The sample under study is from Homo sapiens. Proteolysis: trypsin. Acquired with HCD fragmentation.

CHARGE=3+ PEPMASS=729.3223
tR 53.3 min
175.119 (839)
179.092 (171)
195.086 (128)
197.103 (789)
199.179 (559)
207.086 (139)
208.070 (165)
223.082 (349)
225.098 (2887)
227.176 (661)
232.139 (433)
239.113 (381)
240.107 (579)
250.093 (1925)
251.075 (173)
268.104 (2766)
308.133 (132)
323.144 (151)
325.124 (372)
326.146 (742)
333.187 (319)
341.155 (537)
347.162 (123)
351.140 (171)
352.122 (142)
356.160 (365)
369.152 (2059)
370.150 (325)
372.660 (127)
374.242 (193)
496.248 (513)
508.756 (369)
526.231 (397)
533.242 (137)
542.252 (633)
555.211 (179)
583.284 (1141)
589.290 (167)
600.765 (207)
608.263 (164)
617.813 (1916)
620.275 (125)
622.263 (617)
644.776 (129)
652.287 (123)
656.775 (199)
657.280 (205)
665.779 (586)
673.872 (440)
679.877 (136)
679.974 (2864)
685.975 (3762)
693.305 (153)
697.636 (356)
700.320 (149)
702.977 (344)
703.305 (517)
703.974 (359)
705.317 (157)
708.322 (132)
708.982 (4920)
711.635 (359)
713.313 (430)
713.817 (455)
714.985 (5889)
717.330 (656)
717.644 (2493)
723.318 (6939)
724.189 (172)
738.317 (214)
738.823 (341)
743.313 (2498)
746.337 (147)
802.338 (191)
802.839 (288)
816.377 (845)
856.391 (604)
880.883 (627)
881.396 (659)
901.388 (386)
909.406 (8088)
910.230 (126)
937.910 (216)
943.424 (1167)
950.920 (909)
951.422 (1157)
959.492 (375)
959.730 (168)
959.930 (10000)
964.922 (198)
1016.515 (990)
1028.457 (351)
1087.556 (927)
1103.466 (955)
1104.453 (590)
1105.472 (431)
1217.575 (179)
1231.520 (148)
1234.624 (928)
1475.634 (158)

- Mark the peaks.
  [(175.119, "y1 +R"), (333.187, "y3 +AS"), (496.248, "y4 +Y"), (583.284, "y5 +S"), (743.313, "y6 +C(cam)"), (856.391, "y7 +L"), (943.424, "y8 +S"), (1103.466, "y9 +C(cam)"), (1231.520, "y10 +Q"), (1475.634, "y12 +PF"), (738.317, "y12++"), (816.377, "y13++ +R"), (880.883, "y14++ +E"), (909.406, "y15++ +G"), (959.930, "y16++ +T"), (1028.457, "y17++ +H"), (685.975, "y17+++"), (268.104, "b2 +(carb)-SH"), (369.152, "b3 +T"), (555.211, "b5 +GE"), (356.160, "b6++ +R"), (542.252, "b9++ +PFQ"), (622.263, "b10++ +C(cam)"), (665.779, "b11++ +S"), (802.338, "b13++ +LC(cam)"), (950.920, "y16-H2O++"), (951.422, "y16-NH3++"), (250.093, "b2-H2O"), (351.140, "b3-H2O"), (693.305, "b6-H2O"), (347.162, "b6-H2O++"), (533.242, "b9-H2O++"), (656.775, "b11-H2O++"), (657.280, "b11-NH3++"), (713.313, "b12-H2O++"), (713.817, "b12-NH3++"), (240.107, "a2"), (341.155, "a3"), (723.318, "p-H2O+++"), (239.113, "int HT"), (738.823, "y12++ M+1"), (802.839, "b13++ M+1")]

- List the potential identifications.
  (carb)-SHTGERPFQC(cam)SLC(cam)SYASR (high, 99%)